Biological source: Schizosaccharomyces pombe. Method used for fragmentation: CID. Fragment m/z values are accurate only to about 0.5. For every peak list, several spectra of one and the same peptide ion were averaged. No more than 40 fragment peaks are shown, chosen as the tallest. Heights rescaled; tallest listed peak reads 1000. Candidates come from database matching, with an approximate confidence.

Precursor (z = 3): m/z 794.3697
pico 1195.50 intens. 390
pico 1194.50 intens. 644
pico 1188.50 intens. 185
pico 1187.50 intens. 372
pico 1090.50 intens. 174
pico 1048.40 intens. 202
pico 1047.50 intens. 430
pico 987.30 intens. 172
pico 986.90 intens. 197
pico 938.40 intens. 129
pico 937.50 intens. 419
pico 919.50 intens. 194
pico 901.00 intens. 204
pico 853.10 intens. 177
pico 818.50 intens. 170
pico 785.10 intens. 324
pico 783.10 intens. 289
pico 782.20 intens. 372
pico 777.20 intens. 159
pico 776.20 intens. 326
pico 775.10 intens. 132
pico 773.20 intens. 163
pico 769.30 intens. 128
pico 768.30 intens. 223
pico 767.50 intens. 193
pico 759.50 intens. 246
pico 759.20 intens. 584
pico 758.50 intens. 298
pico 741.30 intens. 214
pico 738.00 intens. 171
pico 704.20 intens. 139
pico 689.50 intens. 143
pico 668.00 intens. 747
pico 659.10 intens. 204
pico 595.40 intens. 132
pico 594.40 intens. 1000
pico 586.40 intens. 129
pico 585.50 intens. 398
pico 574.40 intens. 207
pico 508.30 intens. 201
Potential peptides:
1) GITHVFNYDFPGNTEDYVHR, 0.99
Calculated monoisotopic mass: 2380.0873 Da
Intensity explained: 57%
Bonds covered: 11 of 19
From protein: ATP-dependent RNA helicase dbp2 (dbp2, P24782)
Residues the ladder does not order: G1-I2, F6-D9, G12-N13, Y17-R20
Peak labels: 508.30 b5+; 574.40 y4+; 594.40 y10++; 668.00 y11++; 689.50 y5+; 704.20 y17+++; 738.00 y18+++; 782.20 b14++; 818.50 y6+; 919.50 y7+; 937.50 y15++; 986.90 y16++; 1047.50 b9+; 1048.40 b9+ M+1; 1090.50 y9+; 1187.50 y10+; 1188.50 y10+ M+1; 1194.50 b10+; 1195.50 b10+ M+1